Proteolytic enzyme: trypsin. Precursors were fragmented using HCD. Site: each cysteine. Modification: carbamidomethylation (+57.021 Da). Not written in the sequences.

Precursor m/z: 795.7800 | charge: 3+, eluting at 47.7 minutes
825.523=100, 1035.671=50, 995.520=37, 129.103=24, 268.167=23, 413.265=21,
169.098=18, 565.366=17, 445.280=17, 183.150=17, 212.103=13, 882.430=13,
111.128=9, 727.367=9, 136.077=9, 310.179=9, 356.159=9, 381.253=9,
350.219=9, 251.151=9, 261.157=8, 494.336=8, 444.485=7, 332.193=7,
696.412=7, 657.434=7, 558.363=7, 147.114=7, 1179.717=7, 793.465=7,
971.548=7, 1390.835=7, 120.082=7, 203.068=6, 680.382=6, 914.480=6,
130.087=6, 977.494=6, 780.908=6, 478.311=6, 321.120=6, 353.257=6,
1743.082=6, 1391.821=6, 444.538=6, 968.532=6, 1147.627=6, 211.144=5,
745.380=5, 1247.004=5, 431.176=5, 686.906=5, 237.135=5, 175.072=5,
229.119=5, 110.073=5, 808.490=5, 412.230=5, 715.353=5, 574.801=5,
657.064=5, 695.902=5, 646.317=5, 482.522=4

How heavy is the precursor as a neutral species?
Using (m/z − 1.00728) × 3, the mass is 2384.318 Da.

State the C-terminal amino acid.
Lysine, K.

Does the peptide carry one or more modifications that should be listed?
No, nothing to report.

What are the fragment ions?
147.114 is y1, 261.157 is y2, 332.193 is y3, 445.280 is y4, 558.363 is y5, 657.434 is y6, 825.523 is y8, 413.265 is y8(2+), 1035.671 is y10, 1179.717 is y12, 695.902 is y14(2+), 203.068 is b2, 431.176 is b4, 646.317 is b6, 745.380 is b7, 882.430 is b8, 995.520 is b9, 780.908 is b15(2+), 914.480 is b18(2+), 129.103 is y1-H2O, 130.087 is y1-NH3, 808.490 is y8-NH3, 686.906 is y14-H2O(2+), 727.367 is b7-H2O, 977.494 is b9-H2O, 715.353 is b14-H2O(2+), 175.072 is a2, 169.098 is internal PA, 183.150 is internal LP-CO, 211.144 is internal LP, 212.103 is internal PN, 229.119 is internal DL, 237.135 is internal VH, 251.151 is internal HL, 268.167 is internal PAV, 350.219 is internal VHL, 356.159 is internal PNGS, 381.253 is internal IPAV, 494.336 is internal PAVLL, 110.073 is imm. H

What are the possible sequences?
SDLDSKVHLPNGSPIPAVLLANK (confidence 99%)

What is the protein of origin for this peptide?
Ras-related protein Rab-32 (RAB32, Q13637), residues 122 to 144.

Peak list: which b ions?
b2, b4, b6, b7, b8, b9, b15 and b18.

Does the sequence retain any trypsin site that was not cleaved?
Uncut after K6; total 1.